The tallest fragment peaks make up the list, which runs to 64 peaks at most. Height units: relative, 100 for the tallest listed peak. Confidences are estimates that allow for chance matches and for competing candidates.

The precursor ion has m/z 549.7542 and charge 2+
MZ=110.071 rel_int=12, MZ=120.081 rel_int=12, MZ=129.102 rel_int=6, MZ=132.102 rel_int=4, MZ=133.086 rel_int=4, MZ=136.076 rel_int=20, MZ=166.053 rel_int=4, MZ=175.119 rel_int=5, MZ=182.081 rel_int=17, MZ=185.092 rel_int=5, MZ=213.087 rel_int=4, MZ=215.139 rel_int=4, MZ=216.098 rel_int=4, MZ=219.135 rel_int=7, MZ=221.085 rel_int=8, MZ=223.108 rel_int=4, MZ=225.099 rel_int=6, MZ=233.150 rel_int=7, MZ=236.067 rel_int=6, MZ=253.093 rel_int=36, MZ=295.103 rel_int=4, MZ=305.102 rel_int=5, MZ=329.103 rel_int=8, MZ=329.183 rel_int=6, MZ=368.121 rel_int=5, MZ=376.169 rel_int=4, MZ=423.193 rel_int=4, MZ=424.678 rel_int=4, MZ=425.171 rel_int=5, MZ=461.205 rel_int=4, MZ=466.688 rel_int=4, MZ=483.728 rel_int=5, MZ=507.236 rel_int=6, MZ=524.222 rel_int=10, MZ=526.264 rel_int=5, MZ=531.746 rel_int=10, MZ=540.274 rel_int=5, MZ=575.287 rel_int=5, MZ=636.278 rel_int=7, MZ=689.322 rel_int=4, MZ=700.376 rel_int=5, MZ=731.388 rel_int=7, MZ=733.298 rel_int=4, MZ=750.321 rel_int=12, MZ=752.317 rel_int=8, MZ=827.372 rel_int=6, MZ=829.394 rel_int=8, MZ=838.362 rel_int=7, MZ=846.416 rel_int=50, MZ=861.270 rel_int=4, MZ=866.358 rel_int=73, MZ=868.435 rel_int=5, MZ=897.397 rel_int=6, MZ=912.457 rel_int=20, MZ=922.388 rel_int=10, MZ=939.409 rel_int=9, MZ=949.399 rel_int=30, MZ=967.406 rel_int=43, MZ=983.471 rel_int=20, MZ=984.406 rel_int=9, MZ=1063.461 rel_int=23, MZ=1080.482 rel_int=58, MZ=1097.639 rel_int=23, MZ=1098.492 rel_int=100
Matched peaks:
m/z 132.102: y1
m/z 233.150: y2
m/z 575.287: y5
m/z 731.388: y6
m/z 846.416: y7
m/z 983.471: y8
m/z 253.093: b2
m/z 368.121: b3
m/z 524.222: b4
m/z 752.317: b6
m/z 866.358: b7
m/z 967.406: b8
m/z 215.139: y2-H2O
m/z 329.183: y3-H2O
m/z 461.205: y4-NH3
m/z 829.394: y7-NH3
m/z 483.728: y8-NH3(2+)
m/z 424.678: b7-H2O(2+)
m/z 425.171: b7-NH3(2+)
m/z 949.399: b8-H2O
m/z 225.099: a2
m/z 838.362: a7
m/z 939.409: a8
m/z 216.098: int NT
m/z 110.071: imm H
Assignment: DHDRPMNTL
Probability correct: 0.99
Modifications: none
Calculated monoisotopic mass: 1097.4924 Da
Precursor mass error: +1.3 ppm
Explained intensity: 45%
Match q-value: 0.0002
Protein's organism: Homo sapiens
Precursor neutral mass: 1097.494 Da
Residues the ladder does not order: P5-M6

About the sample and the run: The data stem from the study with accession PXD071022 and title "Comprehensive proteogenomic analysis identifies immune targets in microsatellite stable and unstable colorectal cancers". Material from Homo sapiens was analysed. Sample conditions: material: primary tumor tissue (colon); clinical group: colorectal adenocarcinoma; extract: HLA class I peptides (W6/32 immunoprecipitation). The spectra come from peptides that were not subjected to protease digestion. Note that the instrument was Orbitrap Ascend.